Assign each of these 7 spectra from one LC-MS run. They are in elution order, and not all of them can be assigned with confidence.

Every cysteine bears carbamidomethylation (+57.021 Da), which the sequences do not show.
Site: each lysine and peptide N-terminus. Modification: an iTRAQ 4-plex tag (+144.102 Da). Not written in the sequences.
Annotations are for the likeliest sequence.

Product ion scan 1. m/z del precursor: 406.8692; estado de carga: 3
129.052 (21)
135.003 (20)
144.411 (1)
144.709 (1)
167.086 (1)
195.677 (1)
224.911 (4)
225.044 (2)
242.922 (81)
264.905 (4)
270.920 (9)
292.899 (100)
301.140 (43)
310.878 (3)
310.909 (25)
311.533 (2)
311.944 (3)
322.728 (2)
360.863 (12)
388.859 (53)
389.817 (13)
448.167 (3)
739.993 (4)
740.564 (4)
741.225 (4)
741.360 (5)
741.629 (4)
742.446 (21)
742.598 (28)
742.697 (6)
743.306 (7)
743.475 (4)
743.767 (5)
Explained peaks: no ion series assigned
Putative IDs: none found

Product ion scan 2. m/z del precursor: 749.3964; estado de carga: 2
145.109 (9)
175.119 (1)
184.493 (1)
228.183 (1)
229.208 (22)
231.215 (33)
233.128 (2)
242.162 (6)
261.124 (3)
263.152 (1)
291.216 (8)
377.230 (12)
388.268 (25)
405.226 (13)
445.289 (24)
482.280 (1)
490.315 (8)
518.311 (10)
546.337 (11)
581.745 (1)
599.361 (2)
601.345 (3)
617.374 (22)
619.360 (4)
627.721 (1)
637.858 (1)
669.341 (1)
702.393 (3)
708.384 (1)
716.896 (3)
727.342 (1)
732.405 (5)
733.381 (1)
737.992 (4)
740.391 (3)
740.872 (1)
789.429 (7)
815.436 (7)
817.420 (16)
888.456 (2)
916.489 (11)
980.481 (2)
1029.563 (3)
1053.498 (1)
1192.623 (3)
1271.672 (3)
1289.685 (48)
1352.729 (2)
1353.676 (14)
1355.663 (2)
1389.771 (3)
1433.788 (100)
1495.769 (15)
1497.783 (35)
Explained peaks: no ion series assigned
Putative IDs: no reliable match

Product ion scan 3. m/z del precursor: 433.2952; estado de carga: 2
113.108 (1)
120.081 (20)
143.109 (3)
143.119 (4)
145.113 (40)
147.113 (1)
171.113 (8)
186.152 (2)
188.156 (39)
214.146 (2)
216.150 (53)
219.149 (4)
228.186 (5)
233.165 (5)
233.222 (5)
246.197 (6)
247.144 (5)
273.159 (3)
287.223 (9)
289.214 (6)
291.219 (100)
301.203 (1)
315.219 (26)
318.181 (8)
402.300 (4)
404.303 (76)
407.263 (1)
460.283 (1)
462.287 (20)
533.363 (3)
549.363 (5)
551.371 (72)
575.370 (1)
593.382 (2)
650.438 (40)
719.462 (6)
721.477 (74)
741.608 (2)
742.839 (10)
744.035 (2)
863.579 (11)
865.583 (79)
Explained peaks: no ion series assigned
Putative IDs: none found

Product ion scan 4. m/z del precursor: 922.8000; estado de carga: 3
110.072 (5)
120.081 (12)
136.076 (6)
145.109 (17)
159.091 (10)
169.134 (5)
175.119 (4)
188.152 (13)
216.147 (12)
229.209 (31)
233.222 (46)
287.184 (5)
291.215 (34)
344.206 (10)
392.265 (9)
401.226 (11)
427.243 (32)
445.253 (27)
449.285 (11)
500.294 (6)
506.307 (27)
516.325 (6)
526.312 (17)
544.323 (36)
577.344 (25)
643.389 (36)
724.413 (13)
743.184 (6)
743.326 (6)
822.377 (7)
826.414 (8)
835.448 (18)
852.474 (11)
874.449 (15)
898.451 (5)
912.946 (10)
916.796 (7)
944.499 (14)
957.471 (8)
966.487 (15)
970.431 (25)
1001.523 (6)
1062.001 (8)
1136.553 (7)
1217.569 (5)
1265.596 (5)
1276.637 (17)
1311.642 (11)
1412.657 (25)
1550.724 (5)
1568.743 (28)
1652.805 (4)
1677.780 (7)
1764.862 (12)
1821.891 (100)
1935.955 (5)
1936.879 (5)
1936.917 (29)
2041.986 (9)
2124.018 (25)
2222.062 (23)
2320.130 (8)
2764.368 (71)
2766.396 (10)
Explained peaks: no ion series assigned
Putative IDs: not identified

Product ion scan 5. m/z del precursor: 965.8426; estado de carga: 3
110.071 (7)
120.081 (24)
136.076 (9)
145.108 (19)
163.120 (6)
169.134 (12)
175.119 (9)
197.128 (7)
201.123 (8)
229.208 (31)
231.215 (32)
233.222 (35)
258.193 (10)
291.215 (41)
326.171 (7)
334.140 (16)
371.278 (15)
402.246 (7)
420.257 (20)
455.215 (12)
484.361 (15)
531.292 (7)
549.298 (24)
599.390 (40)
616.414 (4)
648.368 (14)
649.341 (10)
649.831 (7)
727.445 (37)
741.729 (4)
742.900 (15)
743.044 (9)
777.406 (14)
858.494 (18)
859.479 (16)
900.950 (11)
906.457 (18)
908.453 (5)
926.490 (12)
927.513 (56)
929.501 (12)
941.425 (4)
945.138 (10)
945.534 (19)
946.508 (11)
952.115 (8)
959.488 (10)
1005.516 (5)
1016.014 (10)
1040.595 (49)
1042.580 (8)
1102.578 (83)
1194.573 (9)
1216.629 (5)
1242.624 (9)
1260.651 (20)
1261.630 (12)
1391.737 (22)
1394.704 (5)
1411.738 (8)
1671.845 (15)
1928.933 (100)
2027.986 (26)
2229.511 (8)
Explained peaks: no ion series assigned
Putative IDs: no confident match
Part of the spectrum fits: ILIDQMSIFADLQGTPVEEVEEK/3 at m/z 964.84, with y1 291.215, b2 371.278, y2 420.257, b3 484.361, y3 549.298, b4 599.390, y4 648.368, b5 727.445, y5 777.406, y6 906.457, y7 1005.516, y8 1102.578, y10 1260.651, b11 1391.737

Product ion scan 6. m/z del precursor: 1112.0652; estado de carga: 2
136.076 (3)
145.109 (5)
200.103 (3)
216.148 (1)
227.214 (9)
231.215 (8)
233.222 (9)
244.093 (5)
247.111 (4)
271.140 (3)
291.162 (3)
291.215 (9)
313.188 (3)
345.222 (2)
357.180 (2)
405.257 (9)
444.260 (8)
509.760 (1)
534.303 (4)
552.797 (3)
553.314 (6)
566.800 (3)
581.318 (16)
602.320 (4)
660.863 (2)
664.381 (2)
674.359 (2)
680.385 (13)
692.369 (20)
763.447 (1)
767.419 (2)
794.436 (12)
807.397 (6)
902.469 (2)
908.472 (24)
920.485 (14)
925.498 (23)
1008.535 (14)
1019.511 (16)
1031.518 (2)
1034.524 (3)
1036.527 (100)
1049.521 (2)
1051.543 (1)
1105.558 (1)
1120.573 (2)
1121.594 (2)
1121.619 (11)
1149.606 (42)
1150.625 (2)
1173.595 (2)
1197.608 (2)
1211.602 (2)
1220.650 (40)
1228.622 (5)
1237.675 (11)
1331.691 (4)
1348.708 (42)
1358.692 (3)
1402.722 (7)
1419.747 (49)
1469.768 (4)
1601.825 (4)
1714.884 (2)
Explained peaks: no ion series assigned
Putative IDs: unassigned

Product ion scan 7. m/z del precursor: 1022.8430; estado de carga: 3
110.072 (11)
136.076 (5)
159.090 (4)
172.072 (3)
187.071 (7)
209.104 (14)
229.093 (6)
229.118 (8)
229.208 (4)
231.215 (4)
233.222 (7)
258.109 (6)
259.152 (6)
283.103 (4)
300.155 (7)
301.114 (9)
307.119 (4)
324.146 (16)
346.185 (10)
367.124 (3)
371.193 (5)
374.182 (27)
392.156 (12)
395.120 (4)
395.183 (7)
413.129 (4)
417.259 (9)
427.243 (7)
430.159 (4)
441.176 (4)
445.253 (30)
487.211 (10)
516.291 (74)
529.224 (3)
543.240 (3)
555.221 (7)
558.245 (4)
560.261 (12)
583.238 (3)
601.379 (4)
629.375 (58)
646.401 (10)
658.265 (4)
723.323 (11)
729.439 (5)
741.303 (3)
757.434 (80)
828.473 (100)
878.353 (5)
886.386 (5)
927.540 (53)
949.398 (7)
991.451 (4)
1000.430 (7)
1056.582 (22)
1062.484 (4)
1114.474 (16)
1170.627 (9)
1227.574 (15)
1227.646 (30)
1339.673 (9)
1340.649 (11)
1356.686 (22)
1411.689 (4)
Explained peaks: no ion series assigned
Putative IDs: no peptide assigned

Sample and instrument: The material is from Neisseria gonorrhoeae. The study compares the whole-cell proteomes of three extended-spectrum cephalosporin-resistant Neisseria gonorrhoeae clinical isolates with the susceptible reference strain ATCC 49226 to explore resistance mechanisms. All four strains were labelled with iTRAQ 4plex, mixed, and fractionated by high-pH reversed-phase chromatography before low-pH nano-LC-MS/MS. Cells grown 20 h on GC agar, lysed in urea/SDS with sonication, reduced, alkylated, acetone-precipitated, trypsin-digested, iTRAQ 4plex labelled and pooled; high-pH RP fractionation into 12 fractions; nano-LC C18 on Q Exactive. Experimental condition: material: cells; medium: GC agar; time: 20 h growth; extract: whole-cell lysate, tryptic peptides; itraq channels: reference strain ATCC 49226 (114) and three cephalosporin-resistant clinical isolates (115, 116, 117). Protein cleavage by trypsin. Instrument = Q Exactive.